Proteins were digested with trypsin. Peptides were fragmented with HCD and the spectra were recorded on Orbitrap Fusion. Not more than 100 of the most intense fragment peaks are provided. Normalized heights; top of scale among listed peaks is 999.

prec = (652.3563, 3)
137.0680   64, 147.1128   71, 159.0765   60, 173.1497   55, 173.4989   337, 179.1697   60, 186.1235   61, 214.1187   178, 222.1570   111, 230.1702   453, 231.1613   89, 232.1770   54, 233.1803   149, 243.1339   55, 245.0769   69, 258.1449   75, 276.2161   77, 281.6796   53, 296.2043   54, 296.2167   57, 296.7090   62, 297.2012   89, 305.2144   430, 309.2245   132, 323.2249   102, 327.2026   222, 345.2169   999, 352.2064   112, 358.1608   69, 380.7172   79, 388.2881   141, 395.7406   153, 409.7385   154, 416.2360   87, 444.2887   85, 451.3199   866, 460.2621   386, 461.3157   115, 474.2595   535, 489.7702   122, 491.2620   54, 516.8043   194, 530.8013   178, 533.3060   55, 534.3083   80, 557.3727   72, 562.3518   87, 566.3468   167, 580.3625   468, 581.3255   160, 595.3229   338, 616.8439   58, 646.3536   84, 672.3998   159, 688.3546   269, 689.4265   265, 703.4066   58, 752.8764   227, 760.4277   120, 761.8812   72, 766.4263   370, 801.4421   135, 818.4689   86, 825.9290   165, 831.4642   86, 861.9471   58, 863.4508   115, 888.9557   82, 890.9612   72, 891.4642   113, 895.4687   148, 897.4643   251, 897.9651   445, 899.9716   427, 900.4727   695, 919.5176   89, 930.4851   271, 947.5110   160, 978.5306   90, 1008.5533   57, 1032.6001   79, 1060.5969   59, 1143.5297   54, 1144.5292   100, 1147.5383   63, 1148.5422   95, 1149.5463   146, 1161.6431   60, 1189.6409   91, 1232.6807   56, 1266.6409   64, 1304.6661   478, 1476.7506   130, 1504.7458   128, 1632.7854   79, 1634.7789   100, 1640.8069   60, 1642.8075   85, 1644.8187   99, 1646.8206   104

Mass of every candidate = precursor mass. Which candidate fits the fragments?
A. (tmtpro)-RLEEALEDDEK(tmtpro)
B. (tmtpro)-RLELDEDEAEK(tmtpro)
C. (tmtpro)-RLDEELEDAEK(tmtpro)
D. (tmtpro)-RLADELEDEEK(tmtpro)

C = (tmtpro)-RLDEELEDAEK(tmtpro). The b and y ion matches total 7 for A, 11 for B, 22 for C and 8 for D.

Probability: 99%
Fragment annotation:
- b_1++, 231.1613
- int EL, 243.1339
- int DE, 245.0769
- y_2-H2O++, 281.6796
- whole tag, 305.2144
- b_3++, 345.2169
- int LDE, 358.1608
- b_4++, 409.7385
- y_1, 451.3199
- b_1, 461.3157
- b_5++, 474.2595
- b_6++, 530.8013
- b_2-NH3, 557.3727
- y_2-H2O, 562.3518
- y_2, 580.3625
- b_7++, 595.3229
- precursor-H2O+++, 646.3536
- b_3-NH3, 672.3998
- b_9++, 688.3546
- b_3, 689.4265
- b_10++, 752.8764
- y_4, 766.4263
- b_4-NH3, 801.4421
- b_4, 818.4689
- y_5, 895.4687
- a_5, 919.5176
- b_5-NH3, 930.4851
- b_5, 947.5110
- y_6, 1008.5533
- a_6, 1032.6001
- b_6, 1060.5969
- a_7, 1161.6431
- b_7, 1189.6409
- y_8, 1266.6409
- b_8, 1304.6661
- y_10-H2O, 1476.7506
- b_10, 1504.7458